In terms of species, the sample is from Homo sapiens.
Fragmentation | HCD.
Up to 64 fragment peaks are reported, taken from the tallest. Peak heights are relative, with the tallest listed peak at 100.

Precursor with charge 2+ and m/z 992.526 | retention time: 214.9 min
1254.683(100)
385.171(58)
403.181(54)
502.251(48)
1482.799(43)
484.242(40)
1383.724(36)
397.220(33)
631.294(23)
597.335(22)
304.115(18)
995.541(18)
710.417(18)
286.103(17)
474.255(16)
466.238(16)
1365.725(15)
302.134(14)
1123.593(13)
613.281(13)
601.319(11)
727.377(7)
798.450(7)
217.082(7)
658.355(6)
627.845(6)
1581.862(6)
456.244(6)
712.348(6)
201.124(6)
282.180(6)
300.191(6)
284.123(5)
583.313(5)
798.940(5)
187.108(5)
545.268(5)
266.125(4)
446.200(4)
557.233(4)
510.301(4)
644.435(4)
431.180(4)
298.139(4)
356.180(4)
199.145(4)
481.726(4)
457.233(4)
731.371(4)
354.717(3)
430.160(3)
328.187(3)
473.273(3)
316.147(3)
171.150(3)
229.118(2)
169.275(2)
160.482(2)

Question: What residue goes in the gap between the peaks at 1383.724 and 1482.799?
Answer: Difference 99.075, in line with valine (V) (residue mass 99.068).

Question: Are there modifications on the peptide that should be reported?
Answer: No, none.

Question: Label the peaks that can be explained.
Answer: 397.220 (y3), 510.301 (y4), 597.335 (y5), 710.417 (y6), 1254.683 (y11), 627.845 (y11++), 1383.724 (y12), 1482.799 (y13), 1581.862 (y14), 187.108 (b2), 302.134 (b3), 403.181 (b4), 502.251 (b5), 601.319 (b6), 1365.725 (y12-H2O), 284.123 (b3-H2O), 385.171 (b4-H2O), 484.242 (b5-H2O), 583.313 (b6-H2O), 712.348 (b7-H2O), 474.255 (a5), 171.150 (internal VV-CO), 199.145 (internal VV), 201.124 (internal TV), 217.082 (internal DT), 229.118 (internal VE), 266.125 (internal HQ), 282.180 (internal TVV-H2O), 286.103 (internal SDT-H2O), 298.139 (internal DTV-H2O), 300.191 (internal TVV), 304.115 (internal SDT), 316.147 (internal DTV), 328.187 (internal VVE), 446.200 (internal PYNA), 466.238 (internal SIHQ), 545.268 (internal PYNAV), 658.355 (internal PYNAVL)

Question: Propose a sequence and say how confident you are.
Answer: VSDTVVEPYNAVLSIHQL, high, 99%

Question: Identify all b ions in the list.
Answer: b2, b3, b4, b5 and b6.

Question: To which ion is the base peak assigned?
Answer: You are looking at y11 at m/z 1254.683, which corresponds to the last 11 residues (PYNAVLSIHQL), charge 1+.

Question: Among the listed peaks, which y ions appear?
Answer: y3, y4, y5, y6, y11, y12, y13 and y14.